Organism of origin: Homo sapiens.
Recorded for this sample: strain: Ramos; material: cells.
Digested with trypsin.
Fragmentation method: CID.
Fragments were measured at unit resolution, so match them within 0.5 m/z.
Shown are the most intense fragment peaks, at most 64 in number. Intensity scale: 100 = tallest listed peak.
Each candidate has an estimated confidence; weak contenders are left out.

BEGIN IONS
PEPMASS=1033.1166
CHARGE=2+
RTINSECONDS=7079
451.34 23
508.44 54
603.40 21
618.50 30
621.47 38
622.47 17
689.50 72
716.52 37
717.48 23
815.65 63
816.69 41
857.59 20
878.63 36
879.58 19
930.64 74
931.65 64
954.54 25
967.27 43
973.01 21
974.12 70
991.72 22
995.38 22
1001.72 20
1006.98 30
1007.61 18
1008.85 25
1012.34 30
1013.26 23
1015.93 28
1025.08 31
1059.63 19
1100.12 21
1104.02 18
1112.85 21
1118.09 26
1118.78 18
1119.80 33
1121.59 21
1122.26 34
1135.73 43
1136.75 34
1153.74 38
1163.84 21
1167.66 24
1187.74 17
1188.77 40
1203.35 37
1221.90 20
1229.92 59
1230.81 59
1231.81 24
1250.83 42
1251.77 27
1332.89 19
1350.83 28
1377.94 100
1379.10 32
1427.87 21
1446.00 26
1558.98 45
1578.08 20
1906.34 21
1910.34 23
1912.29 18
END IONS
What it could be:
- (tmtpro)-ALNIVDQEGSLLGK(tmtpro): firm
PTMs: a TMTpro tag on the N-terminus and a TMTpro tag on K14
Formula: C79[13C]14H159N19[15N]4O28
Error: +5.3 ppm
Intensity explained: 32%
Bonds covered: 9 of 13
Organism: Homo sapiens
Measured neutral mass: 2064.219 Da
Residues the ladder does not order: A1-N3, G9-L11
Interpreted peaks: {"930.64": "b6", "815.65": "b5", "508.44": "y2", "1135.73": "y8", "1250.83": "y9", "816.69": "b5 M+1", "621.47": "y3", "716.52": "b4", "878.63": "y6", "1136.75": "y8 M+1", "1251.77": "y9 M+1", "451.34": "y1", "1427.87": "b11-NH3", "603.40": "b3", "1332.89": "y10-NH3", "879.58": "y6 M+1", "1118.78": "y8-NH3", "1007.61": "y7", "1187.74": "b8", "622.47": "y3 M+1"}